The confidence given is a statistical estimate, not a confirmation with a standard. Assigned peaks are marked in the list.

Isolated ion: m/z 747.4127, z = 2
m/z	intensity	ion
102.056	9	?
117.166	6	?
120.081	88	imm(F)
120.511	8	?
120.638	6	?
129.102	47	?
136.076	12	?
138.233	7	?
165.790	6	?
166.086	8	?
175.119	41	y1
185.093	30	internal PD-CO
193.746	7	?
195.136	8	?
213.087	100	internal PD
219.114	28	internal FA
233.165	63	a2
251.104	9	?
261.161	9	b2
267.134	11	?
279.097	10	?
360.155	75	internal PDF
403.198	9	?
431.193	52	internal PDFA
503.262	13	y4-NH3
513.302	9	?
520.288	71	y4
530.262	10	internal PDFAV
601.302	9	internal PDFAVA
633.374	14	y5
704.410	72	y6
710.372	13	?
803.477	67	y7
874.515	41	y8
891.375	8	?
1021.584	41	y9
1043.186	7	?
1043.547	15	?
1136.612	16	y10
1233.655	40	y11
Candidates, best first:
1. FIPDFAVAIPTFR - very strong
Chemical formula: C74H108N16O17 | Error: +2.0 ppm | Cleavages seen: 9 of 12 | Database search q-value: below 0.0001 | Taxon: Homo sapiens | Specificity: one end was not made by the enzyme | Order not fixed by the main ion series: F1-I2, P10-F12

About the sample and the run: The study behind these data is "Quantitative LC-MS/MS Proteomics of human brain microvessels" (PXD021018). This one is from Homo sapiens. Enzyme used for proteolysis: trypsin. Fragment spectra were generated by HCD and measured on Q Exactive HF.